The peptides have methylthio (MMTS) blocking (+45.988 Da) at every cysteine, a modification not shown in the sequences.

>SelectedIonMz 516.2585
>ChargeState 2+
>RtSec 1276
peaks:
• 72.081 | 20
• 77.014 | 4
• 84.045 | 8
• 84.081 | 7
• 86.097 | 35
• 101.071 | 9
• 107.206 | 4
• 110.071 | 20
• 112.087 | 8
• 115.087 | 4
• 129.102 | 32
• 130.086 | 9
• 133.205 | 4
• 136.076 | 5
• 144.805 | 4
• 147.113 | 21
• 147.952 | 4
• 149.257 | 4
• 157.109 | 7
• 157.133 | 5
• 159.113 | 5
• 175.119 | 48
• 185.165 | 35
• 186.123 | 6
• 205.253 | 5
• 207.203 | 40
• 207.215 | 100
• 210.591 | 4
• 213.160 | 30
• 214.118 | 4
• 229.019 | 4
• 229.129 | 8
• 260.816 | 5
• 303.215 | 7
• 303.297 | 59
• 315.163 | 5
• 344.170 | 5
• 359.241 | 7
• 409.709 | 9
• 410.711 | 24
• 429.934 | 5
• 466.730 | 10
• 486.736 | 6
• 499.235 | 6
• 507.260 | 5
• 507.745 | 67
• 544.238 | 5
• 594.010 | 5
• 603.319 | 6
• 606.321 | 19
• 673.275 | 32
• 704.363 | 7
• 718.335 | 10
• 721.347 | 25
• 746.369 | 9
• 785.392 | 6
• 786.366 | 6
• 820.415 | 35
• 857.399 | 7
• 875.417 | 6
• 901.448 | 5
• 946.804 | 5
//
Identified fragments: 175.119 -> y1 +R, 359.241 -> y3 +LA, 746.369 -> y6 +EEE, 875.417 -> y7 +E, 544.238 -> b4, 673.275 -> b5 +E, 786.366 -> b6 +L, 857.399 -> b7 +A, 157.109 -> y1-18, 229.129 -> y2-17, 507.260 -> precursor-18^2, 507.745 -> precursor-17^2, 84.045 -> imm E-18, 86.097 -> imm L/I, 112.087 -> imm R-17
Top hit: REEEELAR [near certain, 99%]
Molecular formula: C41H70N14O17
Precursor mass error: -1.8 ppm
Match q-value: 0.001
From protein: GRB10-interacting GYF protein 2 (Gigyf2, Q6Y7W8)
Residues whose order the peaks leave open: none

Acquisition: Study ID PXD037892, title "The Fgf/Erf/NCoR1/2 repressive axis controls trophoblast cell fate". The material is from Mus musculus. Experimental condition: strain: TSGFP trophoblast stem cell line; material: trophoblast stem cells; genotype: Tbl1x-3xFlag overexpression; treatment: PD0325901; dose: 3 µM; extract: anti-FLAG co-immunoprecipitation of nuclear extract, on-bead digest; method: Q Exactive HF. The proteins underwent trypsin digestion. Ion dissociation was performed by HCD.